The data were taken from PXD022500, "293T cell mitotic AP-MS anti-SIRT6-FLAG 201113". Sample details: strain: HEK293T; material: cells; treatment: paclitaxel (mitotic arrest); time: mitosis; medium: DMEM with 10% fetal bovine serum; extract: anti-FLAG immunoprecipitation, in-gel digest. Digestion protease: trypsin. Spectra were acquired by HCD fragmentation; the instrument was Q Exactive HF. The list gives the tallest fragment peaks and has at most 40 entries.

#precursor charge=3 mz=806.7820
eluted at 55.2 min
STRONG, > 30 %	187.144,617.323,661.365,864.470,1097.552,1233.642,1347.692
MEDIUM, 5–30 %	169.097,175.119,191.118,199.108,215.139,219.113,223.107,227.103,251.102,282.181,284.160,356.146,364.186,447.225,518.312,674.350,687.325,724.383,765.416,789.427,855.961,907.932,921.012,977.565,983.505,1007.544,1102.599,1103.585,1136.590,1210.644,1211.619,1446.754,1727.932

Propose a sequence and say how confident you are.
TLSYLLPAIVHINH[Carbamidomethyl]QPFLER
Confidence: probable

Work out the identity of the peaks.
* 169.097 = PA internal
* 175.119 = y1
* 187.144 = a2
* 215.139 = b2
* 223.107 = SY-28 internal
* 251.102 = SY internal
* 282.181 = LPA internal
* 284.160 = b3-18
* 364.186 = LSY internal
* 447.225 = b4-18
* 518.312 = PAIVH internal
* 661.365 = y5
* 674.350 = y10^2
* 789.427 = y6
* 855.961 = y14-17^2
* 864.470 = y14^2
* 921.012 = y15^2
* 977.565 = y16^2
* 983.505 = y7
* 1097.552 = y8
* 1102.599 = y18^2
* 1210.644 = y9
* 1347.692 = y10
* 1446.754 = y11
* 1727.932 = y14

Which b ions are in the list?
b2.

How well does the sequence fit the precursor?
We calculate m/z 806.7813, so the error is +0.9 ppm.

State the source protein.
Probable ATP-dependent RNA helicase DDX5 (DDX5, P17844), residues 145 to 164.